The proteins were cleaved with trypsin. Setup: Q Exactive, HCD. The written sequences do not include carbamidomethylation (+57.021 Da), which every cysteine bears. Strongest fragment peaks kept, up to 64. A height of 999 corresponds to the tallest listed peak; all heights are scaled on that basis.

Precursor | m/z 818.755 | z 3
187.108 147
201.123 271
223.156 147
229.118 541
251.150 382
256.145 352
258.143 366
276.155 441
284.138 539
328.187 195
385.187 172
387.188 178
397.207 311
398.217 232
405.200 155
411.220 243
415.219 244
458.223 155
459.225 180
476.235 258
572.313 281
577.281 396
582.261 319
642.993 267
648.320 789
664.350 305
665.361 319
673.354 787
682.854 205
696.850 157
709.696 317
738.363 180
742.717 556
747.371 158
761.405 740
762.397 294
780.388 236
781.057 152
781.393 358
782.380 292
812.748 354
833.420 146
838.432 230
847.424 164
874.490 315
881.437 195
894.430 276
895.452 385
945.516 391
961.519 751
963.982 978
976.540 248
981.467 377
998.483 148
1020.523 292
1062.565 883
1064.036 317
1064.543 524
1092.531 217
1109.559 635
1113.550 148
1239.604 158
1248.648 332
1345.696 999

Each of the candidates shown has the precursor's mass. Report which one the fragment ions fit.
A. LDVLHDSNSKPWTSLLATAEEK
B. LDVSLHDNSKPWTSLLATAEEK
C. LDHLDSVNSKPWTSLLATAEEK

B. b and y ions matched in the spectrum: 22 for A, 27 for B and 20 for C.

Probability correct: 99%
Identified fragments: {"187.108": "int VS", "201.123": "a(2)", "223.156": "int LH-CO", "229.118": "b(2)", "251.150": "int LH", "256.145": "int PW-CO", "258.143": "y(2)-H2O", "276.155": "y(2)", "284.138": "int PW", "328.187": "b(3)", "385.187": "int PWT", "387.188": "y(3)-H2O", "397.207": "b(4)-H2O", "405.200": "y(3)", "415.219": "b(4)", "458.223": "y(4)-H2O", "476.235": "y(4)", "577.281": "y(5)", "648.320": "y(6)", "664.350": "y(12)-H2O++", "665.361": "b(6)", "673.354": "y(12)++", "696.850": "b(12)++", "709.696": "y(19)+++", "738.363": "b(13)-H2O++", "742.717": "y(20)+++", "747.371": "b(13)++", "761.405": "y(7)", "780.388": "b(7)", "781.057": "y(21)+++", "781.393": "y(21)+++ iso1", "782.380": "b(14)-NH3++", "812.748": "p-H2O+++", "838.432": "b(15)-H2O++", "847.424": "b(15)++", "874.490": "y(8)", "894.430": "b(8)", "895.452": "y(16)++", "961.519": "y(9)", "963.982": "y(17)++", "981.467": "b(9)", "1020.523": "y(18)++", "1062.565": "y(10)", "1064.036": "y(19)++", "1064.543": "y(19)++ iso1", "1092.531": "b(10)-NH3", "1109.559": "b(10)", "1248.648": "y(11)", "1345.696": "y(12)"}